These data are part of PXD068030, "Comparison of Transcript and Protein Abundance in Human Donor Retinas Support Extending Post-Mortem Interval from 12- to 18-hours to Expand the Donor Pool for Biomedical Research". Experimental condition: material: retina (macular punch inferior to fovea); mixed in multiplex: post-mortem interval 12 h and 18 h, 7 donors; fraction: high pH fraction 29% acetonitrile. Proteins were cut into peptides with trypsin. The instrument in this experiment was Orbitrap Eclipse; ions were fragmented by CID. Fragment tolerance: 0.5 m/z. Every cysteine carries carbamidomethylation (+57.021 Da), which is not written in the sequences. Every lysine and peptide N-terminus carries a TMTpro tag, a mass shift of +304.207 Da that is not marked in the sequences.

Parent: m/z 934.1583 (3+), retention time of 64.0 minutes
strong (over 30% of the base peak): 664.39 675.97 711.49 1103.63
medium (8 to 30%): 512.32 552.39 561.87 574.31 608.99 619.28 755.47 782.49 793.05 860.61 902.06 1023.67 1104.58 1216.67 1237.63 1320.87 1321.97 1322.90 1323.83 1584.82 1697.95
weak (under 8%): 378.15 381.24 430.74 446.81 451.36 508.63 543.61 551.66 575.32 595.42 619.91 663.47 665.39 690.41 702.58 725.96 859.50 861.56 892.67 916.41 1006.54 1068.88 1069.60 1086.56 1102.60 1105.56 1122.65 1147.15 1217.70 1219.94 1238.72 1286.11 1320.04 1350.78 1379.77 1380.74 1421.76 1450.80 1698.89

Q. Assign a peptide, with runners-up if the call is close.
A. GSSGAPVYVDLAYIPNHCSGK, probability 99%

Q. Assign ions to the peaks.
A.
378.15	y4 2+
446.81	y5 2+
451.36	y1
512.32	b8 2+
552.39	y7 2+
561.87	b9 2+
595.42	y3
608.99	y8 2+
619.28	b10 2+
664.39	b5
665.39	b5 M+1
675.97	b11 2+
690.41	y9 2+
702.58	b12-H2O 2+
711.49	b12 2+
725.96	y10 2+
755.47	y4
782.49	y11 2+
793.05	b13 2+
860.61	b7
861.56	b7 M+1
1006.54	y6
1023.67	b8 or b17 2+
1086.56	y7-NH3
1103.63	y7
1122.65	b9
1147.15	b19 2+
1216.67	y8
1217.70	y8 M+1
1237.63	b10
1238.72	b10 M+1
1350.78	b11
1379.77	y9
1380.74	y9 M+1
1421.76	b12
1450.80	y10
1584.82	b13
1697.95	b14
1698.89	b14 M+1

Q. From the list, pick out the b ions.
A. b5, b7, b8, b9, b10, b11, b12, b13, b14 and b19.

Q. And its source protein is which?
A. Microtubule-associated protein 1A (MAP1A, P78559), residues 2685 to 2705.

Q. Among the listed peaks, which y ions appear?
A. y1, y3, y4, y5, y6, y7, y8, y9, y10 and y11.